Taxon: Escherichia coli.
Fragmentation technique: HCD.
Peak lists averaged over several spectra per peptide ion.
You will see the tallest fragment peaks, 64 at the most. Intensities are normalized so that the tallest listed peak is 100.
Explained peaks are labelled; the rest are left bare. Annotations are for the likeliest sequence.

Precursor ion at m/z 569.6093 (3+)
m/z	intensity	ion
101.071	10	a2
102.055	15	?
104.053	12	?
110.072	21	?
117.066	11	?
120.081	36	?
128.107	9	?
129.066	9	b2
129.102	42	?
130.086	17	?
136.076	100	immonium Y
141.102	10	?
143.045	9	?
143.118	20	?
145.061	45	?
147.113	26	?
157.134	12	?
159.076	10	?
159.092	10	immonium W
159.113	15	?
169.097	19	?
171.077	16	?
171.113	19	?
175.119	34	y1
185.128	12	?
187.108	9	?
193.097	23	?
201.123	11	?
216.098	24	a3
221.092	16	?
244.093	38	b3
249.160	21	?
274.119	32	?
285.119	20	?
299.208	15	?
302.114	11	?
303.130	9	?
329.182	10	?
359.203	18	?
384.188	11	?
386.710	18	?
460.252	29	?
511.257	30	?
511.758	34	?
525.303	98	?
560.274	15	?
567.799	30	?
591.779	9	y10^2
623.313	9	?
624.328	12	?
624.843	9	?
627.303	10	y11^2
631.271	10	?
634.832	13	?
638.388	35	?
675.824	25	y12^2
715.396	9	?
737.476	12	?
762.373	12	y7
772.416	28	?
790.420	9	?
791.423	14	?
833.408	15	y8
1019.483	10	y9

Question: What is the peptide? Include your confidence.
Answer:
#1 AGDLPAYWADASKADR - very high

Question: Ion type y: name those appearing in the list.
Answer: y1, y7, y8, y9, y10, y11 and y12.

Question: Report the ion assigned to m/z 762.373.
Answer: The peak at m/z 762.373 is assigned to y7, which represents the last 7 residues (DASKADR), charge 1+.